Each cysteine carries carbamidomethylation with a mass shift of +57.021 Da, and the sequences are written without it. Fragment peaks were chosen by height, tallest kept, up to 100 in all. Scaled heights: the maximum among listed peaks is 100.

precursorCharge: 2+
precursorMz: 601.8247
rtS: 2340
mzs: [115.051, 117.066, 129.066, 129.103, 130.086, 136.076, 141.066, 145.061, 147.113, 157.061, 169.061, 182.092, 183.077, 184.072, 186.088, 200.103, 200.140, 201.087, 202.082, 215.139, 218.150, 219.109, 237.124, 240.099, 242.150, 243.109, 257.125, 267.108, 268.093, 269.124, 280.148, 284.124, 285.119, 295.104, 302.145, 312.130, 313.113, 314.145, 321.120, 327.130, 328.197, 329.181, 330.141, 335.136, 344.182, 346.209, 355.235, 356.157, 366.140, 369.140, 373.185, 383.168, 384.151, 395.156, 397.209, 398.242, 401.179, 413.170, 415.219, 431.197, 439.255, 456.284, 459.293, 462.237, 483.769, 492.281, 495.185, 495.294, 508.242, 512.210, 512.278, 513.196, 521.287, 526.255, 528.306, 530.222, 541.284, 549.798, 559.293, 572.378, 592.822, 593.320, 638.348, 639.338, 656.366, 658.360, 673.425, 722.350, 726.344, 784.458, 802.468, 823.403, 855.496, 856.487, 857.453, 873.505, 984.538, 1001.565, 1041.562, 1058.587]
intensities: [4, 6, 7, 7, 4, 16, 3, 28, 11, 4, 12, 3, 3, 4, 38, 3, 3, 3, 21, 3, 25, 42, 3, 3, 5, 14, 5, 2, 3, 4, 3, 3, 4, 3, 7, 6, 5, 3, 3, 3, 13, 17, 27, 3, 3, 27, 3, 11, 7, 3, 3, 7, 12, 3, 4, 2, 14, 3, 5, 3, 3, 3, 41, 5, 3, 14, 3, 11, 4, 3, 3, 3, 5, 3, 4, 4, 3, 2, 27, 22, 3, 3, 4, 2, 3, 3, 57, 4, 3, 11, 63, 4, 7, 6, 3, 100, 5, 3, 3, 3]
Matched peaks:
| m/z | ion |
|---|---|
| 115.051 | int. GG |
| 117.066 | a2+ |
| 129.103 | y1-H2O+ |
| 130.086 | y1-NH3+ |
| 145.061 | b2+ |
| 147.113 | y1+ |
| 183.077 | int. AE-H2O |
| 184.072 | b3-H2O+ |
| 186.088 | int. GQ |
| 200.103 | int. QA |
| 200.140 | y2-H2O+ |
| 201.087 | int. AE |
| 202.082 | b3+ |
| 215.139 | int. TL |
| 218.150 | y2+ |
| 242.150 | int. LQ |
| 243.109 | int. GGQ |
| 257.125 | int. GQA |
| 302.145 | a4+ |
| 312.130 | b4-H2O+ |
| 313.113 | b4-NH3+ |
| 314.145 | int. GGQA |
| 328.197 | y3-H2O+ |
| 329.181 | y3-NH3+ |
| 330.141 | b4+ |
| 344.182 | int. ETL |
| 346.209 | y3+ |
| 355.235 | int. LLQ |
| 373.185 | a5+ |
| 383.168 | b5-H2O+ |
| 384.151 | b5-NH3+ |
| 401.179 | b5+ |
| 415.219 | int. AETL |
| 456.284 | int. TLLQ |
| 459.293 | y4+ |
| 492.281 | y9-H2O++ |
| 512.210 | b6-H2O+ |
| 513.196 | b6-NH3+ |
| 521.287 | y10-NH3++ |
| 530.222 | b6+ |
| 549.798 | y11-NH3++ |
| 572.378 | y5+ |
| 592.822 | p-H2O++ |
| 593.320 | p-H2O++ isotope |
| 673.425 | y6+ |
| 726.344 | b8-H2O+ |
| 784.458 | y7-H2O+ |
| 802.468 | y7+ |
| 855.496 | y8-H2O+ |
| 873.505 | y8+ |
| 984.538 | y9-NH3+ |
| 1001.565 | y9+ |
| 1041.562 | y10-NH3+ |
| 1058.587 | y10+ |
Putative IDs: {"SGGQAETLLQAK": "99%"}
Modified residues: none; Mass error: +3.8 ppm; Bond coverage: 10 of 11; From protein: Tyrosine-protein phosphatase non-receptor type 6 (PTPN6, P29350); Residues: 116-127; Organism: Homo sapiens; Order not shown by the fragments: S1-G2

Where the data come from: This one is from Homo sapiens. Method used for fragmentation: HCD.